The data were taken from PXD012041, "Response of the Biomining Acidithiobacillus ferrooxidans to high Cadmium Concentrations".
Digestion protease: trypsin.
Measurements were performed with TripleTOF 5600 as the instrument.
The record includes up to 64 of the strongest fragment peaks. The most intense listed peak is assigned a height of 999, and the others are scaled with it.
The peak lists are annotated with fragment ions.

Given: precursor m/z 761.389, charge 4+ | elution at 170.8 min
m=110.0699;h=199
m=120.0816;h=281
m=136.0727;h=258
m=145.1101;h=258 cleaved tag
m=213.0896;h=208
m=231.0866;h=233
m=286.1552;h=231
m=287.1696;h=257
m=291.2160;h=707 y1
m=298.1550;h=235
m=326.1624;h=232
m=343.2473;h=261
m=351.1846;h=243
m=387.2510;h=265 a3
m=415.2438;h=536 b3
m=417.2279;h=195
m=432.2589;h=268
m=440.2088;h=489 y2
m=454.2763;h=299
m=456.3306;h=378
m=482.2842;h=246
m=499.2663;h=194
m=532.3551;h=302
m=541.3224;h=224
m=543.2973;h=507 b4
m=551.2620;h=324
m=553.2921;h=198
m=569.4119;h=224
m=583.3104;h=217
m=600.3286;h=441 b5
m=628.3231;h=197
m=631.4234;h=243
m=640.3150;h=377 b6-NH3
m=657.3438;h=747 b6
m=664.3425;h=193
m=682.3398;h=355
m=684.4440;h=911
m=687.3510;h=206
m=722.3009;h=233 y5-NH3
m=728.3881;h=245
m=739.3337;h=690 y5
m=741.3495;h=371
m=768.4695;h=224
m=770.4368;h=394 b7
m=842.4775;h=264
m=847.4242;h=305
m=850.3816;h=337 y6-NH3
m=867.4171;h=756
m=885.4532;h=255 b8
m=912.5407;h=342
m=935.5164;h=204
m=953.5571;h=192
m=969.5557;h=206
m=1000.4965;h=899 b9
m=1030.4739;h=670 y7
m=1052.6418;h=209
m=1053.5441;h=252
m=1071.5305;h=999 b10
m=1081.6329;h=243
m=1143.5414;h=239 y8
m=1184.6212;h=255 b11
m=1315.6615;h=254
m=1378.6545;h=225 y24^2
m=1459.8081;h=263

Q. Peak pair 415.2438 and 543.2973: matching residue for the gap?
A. It works out to 128.0535, which fits glutamine (Q) (residue mass 128.0586).

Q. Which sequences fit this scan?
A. (+144.10)-AAQQGGLDDALTTEVLTALYQGNQC(+45.99)K(+144.10) [confident, 99%]